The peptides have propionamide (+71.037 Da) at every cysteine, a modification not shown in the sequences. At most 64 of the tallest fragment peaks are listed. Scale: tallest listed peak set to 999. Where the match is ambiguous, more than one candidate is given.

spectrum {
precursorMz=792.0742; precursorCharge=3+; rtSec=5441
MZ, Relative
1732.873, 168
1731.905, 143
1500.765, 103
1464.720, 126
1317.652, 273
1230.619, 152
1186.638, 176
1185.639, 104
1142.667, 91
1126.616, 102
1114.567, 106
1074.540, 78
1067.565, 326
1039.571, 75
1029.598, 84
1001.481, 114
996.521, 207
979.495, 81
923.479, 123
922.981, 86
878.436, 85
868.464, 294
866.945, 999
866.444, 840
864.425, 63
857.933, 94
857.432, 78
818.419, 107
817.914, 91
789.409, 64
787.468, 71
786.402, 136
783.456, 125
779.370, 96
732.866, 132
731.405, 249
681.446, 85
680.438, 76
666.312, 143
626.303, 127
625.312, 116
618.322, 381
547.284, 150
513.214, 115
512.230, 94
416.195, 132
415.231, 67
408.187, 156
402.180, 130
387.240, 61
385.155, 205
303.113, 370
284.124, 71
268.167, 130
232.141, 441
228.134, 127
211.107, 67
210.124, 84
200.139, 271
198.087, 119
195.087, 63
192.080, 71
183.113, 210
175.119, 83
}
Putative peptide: QVCQLPGLFSYAQHIASIDGR
How sure: very high, 99%
Alternative assignments: none in contention
Modifications: only the fixed ones | Precursor error: +4.6 ppm | Explained intensity: 74% | Bond coverage: 17 of 20 | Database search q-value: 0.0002 | Neutral mass: 2373.201 Da | Residues the ladder does not order: Q1-V2, S17-D19
Identified fragments: y1+ 175.119 | a2+ 200.139 | b2-H2O+ 210.124 | b2-NH3+ 211.107 | b2+ 228.134 | y2+ 232.141 | internal LPG 268.167 | internal CQ 303.113 | b3-NH3+ 385.155 | b3+ 402.180 | internal PGLF 415.231 | internal CQL 416.195 | b4-H2O+ 512.230 | b4-NH3+ 513.214 | y5+ 547.284 | y6+ 618.322 | b5-H2O+ 625.312 | b5-NH3+ 626.303 | y7+ 731.405 | y13++ 732.866 | precursor-NH3+++ 786.402 | y14++ 789.409 | y15++ 817.914 | y15++ 13C 818.419 | y16-H2O++ 857.432 | y16-NH3++ 857.933 | y16++ 866.444 | y16++ 13C 866.945 | y8+ 868.464 | y17++ 922.981 | y17++ 13C 923.479 | y9-NH3+ 979.495 | y9+ 996.521 | y10+ 1067.565 | y20-H2O++ 1114.567 | y11+ 1230.619 | y12+ 1317.652 | y13+ 1464.720

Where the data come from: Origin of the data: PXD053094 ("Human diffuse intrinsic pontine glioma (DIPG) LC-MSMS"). The sample analysed here came from Homo sapiens. The study examines how H3.3K27M oncohistones drive CREB5/ID1 expression to sustain stem-like states in diffuse intrinsic pontine glioma cells, and how CREB5 cooperates with BRG1. Flag-tag immunoprecipitation coupled with mass spectrometry was used to identify interaction partners of a Flag-tagged bait, compared with an empty-vector control. The sample: material: anti-Flag immunoprecipitate from whole-cell lysate; extract: Flag affinity pull-down, SDS-PAGE gel bands. Protease: trypsin. Acquisition details: instrument Q Exactive HF, fragmentation HCD.